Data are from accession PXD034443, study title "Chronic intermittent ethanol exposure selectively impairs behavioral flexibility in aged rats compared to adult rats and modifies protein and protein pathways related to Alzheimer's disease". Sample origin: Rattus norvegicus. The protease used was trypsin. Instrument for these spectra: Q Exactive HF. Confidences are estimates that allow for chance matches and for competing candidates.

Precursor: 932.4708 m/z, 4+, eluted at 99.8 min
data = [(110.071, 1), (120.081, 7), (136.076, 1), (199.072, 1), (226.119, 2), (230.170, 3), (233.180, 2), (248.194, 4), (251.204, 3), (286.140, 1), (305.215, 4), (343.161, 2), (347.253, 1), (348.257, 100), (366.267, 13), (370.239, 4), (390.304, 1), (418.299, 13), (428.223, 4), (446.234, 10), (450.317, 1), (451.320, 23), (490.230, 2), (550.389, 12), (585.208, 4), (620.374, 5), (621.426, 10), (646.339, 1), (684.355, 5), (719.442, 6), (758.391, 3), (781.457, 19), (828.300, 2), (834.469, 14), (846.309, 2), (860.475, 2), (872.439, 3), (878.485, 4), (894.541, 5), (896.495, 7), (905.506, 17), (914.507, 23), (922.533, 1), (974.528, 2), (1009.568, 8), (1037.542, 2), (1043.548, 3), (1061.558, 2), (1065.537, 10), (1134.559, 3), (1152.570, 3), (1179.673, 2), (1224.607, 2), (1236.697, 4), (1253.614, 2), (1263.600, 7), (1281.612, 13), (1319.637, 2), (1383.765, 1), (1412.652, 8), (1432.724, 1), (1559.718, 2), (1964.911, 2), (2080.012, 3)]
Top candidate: (tmtpro)-VFGC(cam)DLGEHLLNSGFEVPQVLQSC(cam)TAFIER (60%)
Neutral mass: 3725.854 Da
Labelled peaks: imm. H (110.071), imm. F (120.081), whole tag (305.215), y10 (1224.607), b9 (1319.637), b10 (1432.724), b16 (2080.012)